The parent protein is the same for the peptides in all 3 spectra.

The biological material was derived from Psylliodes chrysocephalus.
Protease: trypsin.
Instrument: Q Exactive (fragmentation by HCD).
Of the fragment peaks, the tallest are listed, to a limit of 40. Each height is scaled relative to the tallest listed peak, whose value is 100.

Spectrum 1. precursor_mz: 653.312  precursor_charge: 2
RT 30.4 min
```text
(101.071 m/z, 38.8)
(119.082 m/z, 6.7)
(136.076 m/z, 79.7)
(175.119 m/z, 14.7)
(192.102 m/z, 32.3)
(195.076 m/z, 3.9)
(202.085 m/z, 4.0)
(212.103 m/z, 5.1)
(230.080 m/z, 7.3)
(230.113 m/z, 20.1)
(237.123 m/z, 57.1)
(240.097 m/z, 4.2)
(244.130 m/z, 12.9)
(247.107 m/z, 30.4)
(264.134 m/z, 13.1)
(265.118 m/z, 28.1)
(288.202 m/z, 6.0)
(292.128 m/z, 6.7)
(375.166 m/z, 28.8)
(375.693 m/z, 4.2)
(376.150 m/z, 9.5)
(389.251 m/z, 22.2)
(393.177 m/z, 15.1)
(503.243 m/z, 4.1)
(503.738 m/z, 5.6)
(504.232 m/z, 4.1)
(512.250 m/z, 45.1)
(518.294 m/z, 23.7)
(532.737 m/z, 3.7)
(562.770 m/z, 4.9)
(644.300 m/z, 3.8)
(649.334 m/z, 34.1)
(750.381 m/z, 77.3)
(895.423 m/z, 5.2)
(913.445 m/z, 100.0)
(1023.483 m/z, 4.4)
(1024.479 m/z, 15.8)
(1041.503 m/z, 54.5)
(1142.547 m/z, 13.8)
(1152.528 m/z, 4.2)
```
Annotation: [(175.119, "y1 +R"), (288.202, "y2 +L"), (389.251, "y3 +T"), (518.294, "y4 +E"), (649.334, "y5 +M"), (750.381, "y6 +T"), (375.693, "y6²⁺"), (913.445, "y7 +Y"), (1041.503, "y8 +Q"), (1142.547, "y9 +T"), (265.118, "b2 +YT"), (393.177, "b3 +Q"), (1023.483, "y8-H2O"), (1024.479, "y8-NH3"), (512.250, "y8-H2O²⁺"), (562.770, "y9-H2O²⁺"), (247.107, "b2-H2O"), (375.166, "b3-H2O"), (376.150, "b3-NH3"), (237.123, "a2"), (644.300, "parent-H2O²⁺"), (212.103, "int TQ-H2O"), (230.113, "int TQ"), (264.134, "int QY-CO"), (292.128, "int QY"), (101.071, "imm. Q"), (136.076, "imm. Y")]
Peptide: YTQYTMETLR 99%

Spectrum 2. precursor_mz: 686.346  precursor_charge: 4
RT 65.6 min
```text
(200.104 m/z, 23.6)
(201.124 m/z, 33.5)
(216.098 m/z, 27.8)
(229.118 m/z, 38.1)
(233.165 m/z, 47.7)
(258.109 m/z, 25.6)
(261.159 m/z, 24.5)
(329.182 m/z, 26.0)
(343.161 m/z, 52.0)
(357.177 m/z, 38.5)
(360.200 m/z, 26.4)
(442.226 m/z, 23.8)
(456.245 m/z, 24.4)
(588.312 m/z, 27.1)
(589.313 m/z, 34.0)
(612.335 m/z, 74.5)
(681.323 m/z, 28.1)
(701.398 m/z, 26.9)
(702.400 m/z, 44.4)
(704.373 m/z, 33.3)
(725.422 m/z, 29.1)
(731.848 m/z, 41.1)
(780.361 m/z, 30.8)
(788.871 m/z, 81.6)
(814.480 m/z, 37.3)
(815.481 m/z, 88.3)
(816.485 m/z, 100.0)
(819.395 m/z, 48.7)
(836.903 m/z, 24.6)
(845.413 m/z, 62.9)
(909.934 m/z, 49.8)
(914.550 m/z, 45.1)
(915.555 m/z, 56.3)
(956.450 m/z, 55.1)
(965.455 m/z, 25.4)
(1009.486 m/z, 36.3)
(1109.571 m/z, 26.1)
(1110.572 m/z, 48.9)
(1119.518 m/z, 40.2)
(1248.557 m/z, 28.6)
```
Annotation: [(360.200, "y3 +NAR"), (704.373, "y7"), (819.395, "y8 +D"), (956.450, "y9 +H"), (1119.518, "y10 +Y"), (1248.557, "y11 +E"), (681.323, "y12²⁺ +L"), (731.848, "y13²⁺ +T"), (788.871, "y14²⁺ +N"), (845.413, "y15²⁺ +L"), (909.934, "y16²⁺ +E"), (1009.486, "y18²⁺ +AQ"), (229.118, "b2 +VE"), (357.177, "b3 +Q"), (612.335, "b6 +IAA"), (725.422, "b7 +I"), (780.361, "y14-NH3²⁺"), (836.903, "y15-NH3²⁺"), (965.455, "y17-NH3²⁺"), (201.124, "a2"), (329.182, "a3"), (200.104, "int AQ"), (216.098, "int NT"), (258.109, "int EQ")]
Peptide: VEQIAAIAQELNTLEYHDSASVNAR 99%
Apparently also in the isolation window: LDNLVLIIDANR [z=2] - b3 343.161, b4 456.245, y5 588.312, y6 701.398, y7 814.480

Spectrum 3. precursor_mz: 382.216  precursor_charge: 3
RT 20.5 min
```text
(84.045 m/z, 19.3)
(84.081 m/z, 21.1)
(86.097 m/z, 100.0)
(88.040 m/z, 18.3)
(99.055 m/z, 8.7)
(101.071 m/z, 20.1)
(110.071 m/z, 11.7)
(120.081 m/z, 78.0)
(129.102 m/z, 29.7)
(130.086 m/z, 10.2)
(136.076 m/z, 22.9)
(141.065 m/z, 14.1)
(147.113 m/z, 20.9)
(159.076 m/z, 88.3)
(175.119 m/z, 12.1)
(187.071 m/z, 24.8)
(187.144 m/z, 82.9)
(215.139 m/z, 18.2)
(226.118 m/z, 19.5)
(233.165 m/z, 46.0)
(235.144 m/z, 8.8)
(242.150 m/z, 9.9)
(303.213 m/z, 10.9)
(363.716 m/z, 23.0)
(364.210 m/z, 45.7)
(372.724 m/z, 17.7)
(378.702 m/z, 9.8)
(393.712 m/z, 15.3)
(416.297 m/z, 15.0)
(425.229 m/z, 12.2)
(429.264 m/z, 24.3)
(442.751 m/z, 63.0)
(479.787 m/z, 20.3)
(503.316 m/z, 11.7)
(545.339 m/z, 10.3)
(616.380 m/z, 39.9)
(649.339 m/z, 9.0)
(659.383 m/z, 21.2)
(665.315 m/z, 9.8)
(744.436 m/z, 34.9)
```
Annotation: [(147.113, "y1 +K"), (303.213, "y2 +R"), (416.297, "y3 +L"), (545.339, "y4 +E"), (616.380, "y5 +A"), (744.436, "y6 +Q"), (372.724, "y6²⁺"), (429.264, "y7²⁺ +L"), (479.787, "y8²⁺ +T"), (187.071, "b2 +DA"), (129.102, "y1-H2O"), (130.086, "y1-NH3"), (363.716, "y6-H2O²⁺"), (364.210, "y6-NH3²⁺"), (88.040, "a1"), (159.076, "a2"), (187.144, "int TL-CO"), (215.139, "int TL"), (242.150, "int LQ"), (84.045, "imm. E-H2O"), (84.081, "imm. K-NH3"), (86.097, "imm. L/I"), (101.071, "imm. Q")]
Peptide: DATLQAELRK 99%

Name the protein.
Alpha-actinin, sarcomeric (PSYICH_LOCUS5733, A0A9P0CRR4).

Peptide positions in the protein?
VEQIAAIAQELNTLEYHDSASVNAR (444-468), DATLQAELRK (662-671), YTQYTMETLR (752-761).

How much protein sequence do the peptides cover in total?
45 out of 939 residues (5%).